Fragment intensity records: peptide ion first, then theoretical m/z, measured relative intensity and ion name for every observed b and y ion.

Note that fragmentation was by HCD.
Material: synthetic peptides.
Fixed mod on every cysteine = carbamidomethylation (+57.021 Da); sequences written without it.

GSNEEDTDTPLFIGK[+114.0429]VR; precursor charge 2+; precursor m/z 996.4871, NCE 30
BEGIN PEAKS
175.119=9 (y1)
259.104=4 (b3)
274.187=8 (y2)
388.146=9 (b4)
516.325=5 (y3)
517.189=6 (b5)
522.322=2 (y8++)
572.846=2 (y9++)
573.347=57 (y4)
632.216=4 (b6)
686.431=28 (y5)
733.263=5 (b7)
833.499=25 (y6)
848.290=3 (b8)
946.583=6 (y7)
949.338=6 (b9)
1043.636=100 (y8)
1144.684=31 (y9)
1159.475=1 (b11)
1259.711=19 (y10)
1306.543=1 (b12)
1360.758=15 (y11)
1475.785=14 (y12)
1604.828=7 (y13)
END PEAKS

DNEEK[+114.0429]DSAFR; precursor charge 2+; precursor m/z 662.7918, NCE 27
BEGIN PEAKS
175.119=19 (y1)
230.077=39 (b2)
322.187=28 (y2)
359.120=24 (b3)
393.224=18 (y3)
419.214=7 (y6++)
480.257=46 (y4)
483.736=8 (y7++)
488.162=11 (b4)
548.257=23 (y8++)
595.283=100 (y5)
605.278=25 (y9++)
730.300=11 (b5)
837.421=60 (y6)
845.327=8 (b6)
932.359=2 (b7)
966.464=54 (y7)
1003.396=5 (b8)
1095.506=21 (y8)
1150.465=3 (b9)
END PEAKS

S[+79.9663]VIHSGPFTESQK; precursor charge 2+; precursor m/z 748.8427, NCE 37
BEGIN PEAKS
147.113=40 (y1)
267.074=12 (b2)
275.171=13 (y2)
362.203=65 (y3)
380.158=3 (b3)
491.246=21 (y4)
517.217=8 (b4)
559.267=55 (y10++)
592.294=27 (y5)
615.809=3 (y11++)
661.271=3 (b6)
739.362=7 (y6)
836.415=32 (y7)
893.436=71 (y8)
905.392=4 (b8)
980.468=100 (y9)
1117.527=45 (y10)
1230.611=3 (y11)
END PEAKS

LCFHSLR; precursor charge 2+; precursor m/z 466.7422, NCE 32
BEGIN PEAKS
175.119=23 (y1)
256.651=17 (y4++)
274.122=29 (b2)
288.203=11 (y2)
330.185=20 (y5++)
375.235=33 (y3)
410.200=57 (y6++)
421.190=1 (b3)
512.294=55 (y4)
558.249=1 (b4)
659.362=100 (y5)
819.393=42 (y6)
END PEAKS

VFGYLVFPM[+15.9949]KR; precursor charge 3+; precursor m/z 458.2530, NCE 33
BEGIN PEAKS
175.119=15 (y1)
247.144=20 (b2)
274.155=15 (y4++)
303.214=6 (y2)
304.166=7 (b3)
347.689=20 (y5++)
397.223=9 (y6++)
450.249=4 (y3)
453.765=18 (y7++)
467.229=4 (b4)
535.297=13 (y8++)
547.302=94 (y4)
563.807=20 (y9++)
580.313=7 (b5)
637.342=10 (y10++)
694.370=100 (y5)
793.439=65 (y6)
906.523=20 (y7)
1069.586=1 (y8)
1126.608=2 (y9)
END PEAKS